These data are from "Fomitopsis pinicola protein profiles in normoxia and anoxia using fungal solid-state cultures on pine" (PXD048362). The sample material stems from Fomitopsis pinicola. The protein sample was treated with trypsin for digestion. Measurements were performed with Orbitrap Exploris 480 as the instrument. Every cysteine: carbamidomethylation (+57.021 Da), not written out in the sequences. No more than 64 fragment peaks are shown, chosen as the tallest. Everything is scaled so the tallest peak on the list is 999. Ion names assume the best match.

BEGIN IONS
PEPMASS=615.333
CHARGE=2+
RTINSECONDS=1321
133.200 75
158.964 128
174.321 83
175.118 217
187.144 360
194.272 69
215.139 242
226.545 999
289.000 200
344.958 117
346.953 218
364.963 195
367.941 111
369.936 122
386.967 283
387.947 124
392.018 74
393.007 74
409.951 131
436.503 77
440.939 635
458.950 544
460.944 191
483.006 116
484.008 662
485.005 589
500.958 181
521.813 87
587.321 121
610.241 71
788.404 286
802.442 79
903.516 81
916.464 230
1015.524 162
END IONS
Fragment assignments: 175.118 is y1; 587.321 is y6; 788.404 is y8; 916.464 is y9; 1015.524 is y10; 215.139 is b2; 187.144 is a2
Putative IDs:
1. TLVQNSGGNAIR | very likely
Modified residues: none
Formula: C50H88N18O18
Matched intensity: 20%
Cleavages seen: 5 of 11
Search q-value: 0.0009
Neutral mass: 1228.651 Da
Order not shown by the fragments: T1-L2, N5-S6, G7-I11